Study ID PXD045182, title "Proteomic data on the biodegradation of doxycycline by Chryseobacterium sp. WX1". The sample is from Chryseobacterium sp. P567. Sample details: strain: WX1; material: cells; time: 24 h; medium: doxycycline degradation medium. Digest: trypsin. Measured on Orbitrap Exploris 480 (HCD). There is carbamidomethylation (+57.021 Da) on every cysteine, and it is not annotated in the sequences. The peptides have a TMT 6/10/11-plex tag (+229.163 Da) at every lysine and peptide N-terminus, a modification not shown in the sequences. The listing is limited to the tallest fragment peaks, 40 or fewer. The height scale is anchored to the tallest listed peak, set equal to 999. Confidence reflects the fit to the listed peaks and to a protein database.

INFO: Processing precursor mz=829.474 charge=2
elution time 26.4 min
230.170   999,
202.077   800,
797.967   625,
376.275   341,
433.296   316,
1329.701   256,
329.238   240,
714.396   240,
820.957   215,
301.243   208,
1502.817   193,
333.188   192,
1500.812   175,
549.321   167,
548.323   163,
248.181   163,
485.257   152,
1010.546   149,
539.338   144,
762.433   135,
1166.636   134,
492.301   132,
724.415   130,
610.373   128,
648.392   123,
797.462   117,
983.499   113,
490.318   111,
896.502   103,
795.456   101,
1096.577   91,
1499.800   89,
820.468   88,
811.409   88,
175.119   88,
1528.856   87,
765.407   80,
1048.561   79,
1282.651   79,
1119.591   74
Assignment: VYGVNTANAYK
Confidence: 0.90
Modifications: only the fixed ones
Calculated monoisotopic mass: 1656.9241 Da
Cleavages seen: 10 of 10
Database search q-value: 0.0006
Source protein: Peptidase S8 (EU348_16830, A0A411DQV9)
Neutral mass: 1656.933 Da
Stretches of unproven order: none
Fragment annotation: 376.28 [y1 +K] | 539.34 [y2 +Y] | 610.37 [y3 +A] | 724.42 [y4 +N] | 795.46 [y5 +A] | 896.50 [y6 +T] | 1010.55 [y7 +N] | 1166.64 [y9 +GV] | 1329.70 [y10 +Y] | 329.24 [b1 +V] | 492.30 [b2 +Y] | 549.32 [b3 +G] | 648.39 [b4 +V] | 762.43 [b5 +N] | 1048.56 [b8 +TAN] | 1119.59 [b9 +A] | 1282.65 [b10 +Y] | 301.24 [a1] | 820.47 [parent-H2O^2] | 820.96 [parent-NH3^2] | 230.17 [whole tag]